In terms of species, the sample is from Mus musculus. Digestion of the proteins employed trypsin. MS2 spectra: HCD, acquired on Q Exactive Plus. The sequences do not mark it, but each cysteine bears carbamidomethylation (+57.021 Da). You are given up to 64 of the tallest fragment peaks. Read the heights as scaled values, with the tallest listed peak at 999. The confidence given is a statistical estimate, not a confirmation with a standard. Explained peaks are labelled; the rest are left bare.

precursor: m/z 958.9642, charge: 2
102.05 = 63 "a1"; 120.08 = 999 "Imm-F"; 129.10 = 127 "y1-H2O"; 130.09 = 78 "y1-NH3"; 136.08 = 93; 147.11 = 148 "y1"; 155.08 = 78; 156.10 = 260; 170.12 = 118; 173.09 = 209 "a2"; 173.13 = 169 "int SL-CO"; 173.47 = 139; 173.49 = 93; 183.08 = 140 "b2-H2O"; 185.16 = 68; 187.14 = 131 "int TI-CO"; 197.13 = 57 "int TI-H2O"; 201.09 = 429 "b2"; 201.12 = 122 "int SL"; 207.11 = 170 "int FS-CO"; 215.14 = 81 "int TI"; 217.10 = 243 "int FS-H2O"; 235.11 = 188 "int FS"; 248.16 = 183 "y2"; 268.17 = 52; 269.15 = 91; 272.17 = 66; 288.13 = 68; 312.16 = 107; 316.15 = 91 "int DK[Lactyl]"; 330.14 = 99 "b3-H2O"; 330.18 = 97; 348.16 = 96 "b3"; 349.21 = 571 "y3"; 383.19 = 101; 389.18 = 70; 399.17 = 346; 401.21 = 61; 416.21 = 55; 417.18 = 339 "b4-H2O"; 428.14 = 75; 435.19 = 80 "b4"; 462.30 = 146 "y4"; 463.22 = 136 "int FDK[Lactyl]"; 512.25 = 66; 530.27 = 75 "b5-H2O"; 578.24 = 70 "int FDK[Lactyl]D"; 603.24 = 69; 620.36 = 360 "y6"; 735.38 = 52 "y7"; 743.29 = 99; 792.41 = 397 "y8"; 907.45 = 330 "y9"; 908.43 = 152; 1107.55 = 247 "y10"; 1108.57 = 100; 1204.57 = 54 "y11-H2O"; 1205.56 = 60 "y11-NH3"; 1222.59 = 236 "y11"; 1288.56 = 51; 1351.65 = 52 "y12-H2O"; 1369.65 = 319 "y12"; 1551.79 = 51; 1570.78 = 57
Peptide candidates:
1. EAFSLFDK[Lactyl]DGDGTITTK 90%
Modifications: lactylation on K8
Theoretical neutral mass: 1915.9051 Da
Mass error: +4.6 ppm
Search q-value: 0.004